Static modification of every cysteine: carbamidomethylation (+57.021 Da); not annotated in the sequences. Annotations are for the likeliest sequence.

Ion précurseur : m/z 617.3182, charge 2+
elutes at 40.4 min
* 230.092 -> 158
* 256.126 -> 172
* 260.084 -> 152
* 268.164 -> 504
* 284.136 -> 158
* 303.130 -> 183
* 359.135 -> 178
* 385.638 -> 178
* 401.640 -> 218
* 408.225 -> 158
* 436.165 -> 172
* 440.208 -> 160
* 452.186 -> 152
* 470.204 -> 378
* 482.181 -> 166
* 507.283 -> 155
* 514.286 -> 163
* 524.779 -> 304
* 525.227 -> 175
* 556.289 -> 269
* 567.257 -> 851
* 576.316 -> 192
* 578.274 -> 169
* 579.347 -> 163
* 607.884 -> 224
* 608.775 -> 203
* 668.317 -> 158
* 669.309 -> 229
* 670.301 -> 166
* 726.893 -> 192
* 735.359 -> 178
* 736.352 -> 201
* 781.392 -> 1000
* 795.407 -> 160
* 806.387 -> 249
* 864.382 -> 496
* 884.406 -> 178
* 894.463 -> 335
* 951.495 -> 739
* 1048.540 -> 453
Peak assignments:
268.164	PGL internal
359.135	TPC internal
470.204	y3
524.779	y9++
567.257	y4
579.347	PGLLTP internal
668.317	y5
781.392	y6
894.463	y7
951.495	y8
1048.540	y9
Candidates:
- GQPGLLTPCYK | near certain
Calculated mass: 1232.6223 Da
Intensity explained: 47%
Precursor neutral mass: 1232.622 Da
Stretches of unproven order: G1-Q2, C9-K11

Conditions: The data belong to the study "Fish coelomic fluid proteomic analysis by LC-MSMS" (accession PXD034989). Protease: trypsin. Mass spectrometer used: timsTOF Pro.